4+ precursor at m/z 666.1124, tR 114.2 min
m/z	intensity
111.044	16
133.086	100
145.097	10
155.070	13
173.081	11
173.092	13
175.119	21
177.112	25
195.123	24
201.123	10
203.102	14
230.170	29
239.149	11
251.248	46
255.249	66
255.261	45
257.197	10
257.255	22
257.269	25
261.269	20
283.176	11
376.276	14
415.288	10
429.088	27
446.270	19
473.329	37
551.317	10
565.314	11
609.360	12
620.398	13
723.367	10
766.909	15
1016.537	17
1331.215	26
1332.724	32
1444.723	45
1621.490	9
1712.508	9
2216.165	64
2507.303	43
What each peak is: 175.119 = y1 | 446.270 = y4 | 609.360 = y9^2+ | 1332.724 = y10 | 766.909 = y12^2+ | 1016.537 = b7 | 565.314 = b8^2+ | 1444.723 = b11 | 2216.165 = b16 | 1331.215 = precursor^2+ | 230.170 = intact tag
First choice: [TMT6plex]-ARPFEEGLAEDIEK[TMT6plex]GDVTAR
Match probability: 0.90
Molecular formula: C110[13C]8H191N29[15N]2O38 | Monoisotopic mass: 2660.4175 Da | Mass error: +1.1 ppm | Matched intensity: 30% | Residues the ladder does not order: A1-G7, A9-E10, I12-D16, V17-A19

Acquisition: Origin (species): Cyprinodon variegatus. Sample details: run type: fraction series; material: liver; sex: male; TMT mix: 5 ethinyl estradiol 100 ng/L pools and 5 solvent control (DMSO) pools; time: 7 days exposure. Cleaved with trypsin. Measured on LTQ Orbitrap Elite.